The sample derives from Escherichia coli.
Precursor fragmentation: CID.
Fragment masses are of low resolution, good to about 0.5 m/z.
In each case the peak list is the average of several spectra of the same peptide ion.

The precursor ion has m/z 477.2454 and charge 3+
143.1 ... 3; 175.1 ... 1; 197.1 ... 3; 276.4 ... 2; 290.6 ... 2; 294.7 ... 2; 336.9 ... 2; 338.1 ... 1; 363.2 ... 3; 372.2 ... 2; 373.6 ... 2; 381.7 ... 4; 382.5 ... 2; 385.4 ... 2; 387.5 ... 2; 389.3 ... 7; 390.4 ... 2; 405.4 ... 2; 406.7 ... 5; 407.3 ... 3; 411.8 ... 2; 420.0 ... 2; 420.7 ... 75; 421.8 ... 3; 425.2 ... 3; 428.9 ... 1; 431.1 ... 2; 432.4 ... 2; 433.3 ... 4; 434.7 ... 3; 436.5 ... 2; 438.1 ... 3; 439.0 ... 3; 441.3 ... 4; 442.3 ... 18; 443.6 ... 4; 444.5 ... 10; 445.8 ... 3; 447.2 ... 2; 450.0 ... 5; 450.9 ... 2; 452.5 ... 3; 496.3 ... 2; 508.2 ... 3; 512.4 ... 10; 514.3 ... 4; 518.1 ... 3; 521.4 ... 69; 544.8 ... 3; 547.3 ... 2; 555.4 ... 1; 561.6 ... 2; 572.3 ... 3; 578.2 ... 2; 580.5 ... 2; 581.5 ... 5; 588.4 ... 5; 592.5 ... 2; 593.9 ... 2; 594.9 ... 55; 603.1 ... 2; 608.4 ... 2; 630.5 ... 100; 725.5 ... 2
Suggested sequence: GLAM[Oxidation]GTASHALGTAR
ID confidence: 99%
Modified residues: oxidation on M4; Calculated monoisotopic mass: 1428.7143 Da; Bond coverage: 7 of 14; Protein match: Inner membrane protein YohK (yohK, P0AD19); Residues whose order the peaks leave open: G1-L2, G5-T6, A10-R15
Explained peaks:
143.1: a2
363.2: y7^2
389.3: b4
390.4: b4 iso1
406.7: y8^2
420.7: y13^3
442.3: y9^2
512.4: y11-H2O^2
521.4: y11^2
547.3: b6
588.4: y6
594.9: y12^2
630.5: y13^2